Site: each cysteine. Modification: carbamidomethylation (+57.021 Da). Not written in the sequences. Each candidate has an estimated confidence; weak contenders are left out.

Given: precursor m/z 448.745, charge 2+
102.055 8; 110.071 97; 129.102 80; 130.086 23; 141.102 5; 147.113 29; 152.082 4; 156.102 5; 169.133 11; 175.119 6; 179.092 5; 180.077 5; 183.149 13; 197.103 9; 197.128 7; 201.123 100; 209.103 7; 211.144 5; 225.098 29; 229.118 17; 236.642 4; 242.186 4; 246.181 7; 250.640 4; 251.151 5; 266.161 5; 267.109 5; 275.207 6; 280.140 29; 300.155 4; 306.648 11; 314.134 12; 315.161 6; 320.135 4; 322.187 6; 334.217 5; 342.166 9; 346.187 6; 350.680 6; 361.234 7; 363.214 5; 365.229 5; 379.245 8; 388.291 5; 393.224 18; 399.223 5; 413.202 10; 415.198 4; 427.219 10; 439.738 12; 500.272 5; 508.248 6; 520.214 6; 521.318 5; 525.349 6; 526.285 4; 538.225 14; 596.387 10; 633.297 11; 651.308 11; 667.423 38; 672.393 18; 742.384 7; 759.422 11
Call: HSPSEIVK
Probability correct: 0.98
Mods: none
Formula: C39H65N11O13
Theoretical neutral mass: 895.4763 Da
Share of listed intensity explained: 46%
Bonds covered: 5 of 7
Protein match: Small ribosomal subunit protein uS10 (RPS20, P60866)
Observed mass: 895.475 Da
Termini: one end was not made by the enzyme
Order not shown by the fragments: P3-E5
Fragment matches:
102.055 8 = Imm-E; 110.071 97 = Imm-H; 129.102 80 = y1-H2O; 130.086 23 = y1-NH3; 141.102 5 = ?; 147.113 29 = y1; 152.082 4 = ?; 156.102 5 = ?; 169.133 11 = ?; 175.119 6 = ?; 179.092 5 = ?; 180.077 5 = ?; 183.149 13 = ?; 197.103 9 = a2; 197.128 7 = ?; 201.123 100 = ?; 209.103 7 = ?; 211.144 5 = ?; 225.098 29 = b2; 229.118 17 = ?; 236.642 4 = ?; 242.186 4 = ?; 246.181 7 = y2; 250.640 4 = ?; 251.151 5 = ?; 266.161 5 = ?; 267.109 5 = ?; 275.207 6 = ?; 280.140 29 = ?; 300.155 4 = ?; 306.648 11 = ?; 314.134 12 = internal PSE; 315.161 6 = ?; 320.135 4 = ?; 322.187 6 = ?; 334.217 5 = ?; 342.166 9 = ?; 346.187 6 = ?; 350.680 6 = ?; 361.234 7 = ?; 363.214 5 = ?; 365.229 5 = ?; 379.245 8 = ?; 388.291 5 = ?; 393.224 18 = ?; 399.223 5 = ?; 413.202 10 = ?; 415.198 4 = ?; 427.219 10 = internal PSEI; 439.738 12 = prec-H2O²⁺; 500.272 5 = ?; 508.248 6 = ?; 520.214 6 = b5-H2O; 521.318 5 = ?; 525.349 6 = ?; 526.285 4 = internal PSEIV; 538.225 14 = b5; 596.387 10 = ?; 633.297 11 = b6-H2O; 651.308 11 = b6; 667.423 38 = ?; 672.393 18 = y6; 742.384 7 = ?; 759.422 11 = y7

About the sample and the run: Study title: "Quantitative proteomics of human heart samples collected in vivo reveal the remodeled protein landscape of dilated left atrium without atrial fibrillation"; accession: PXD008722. This sample is of Homo sapiens origin. The protein sample was treated with trypsin for digestion. Which instrument and fragmentation? Q Exactive and HCD.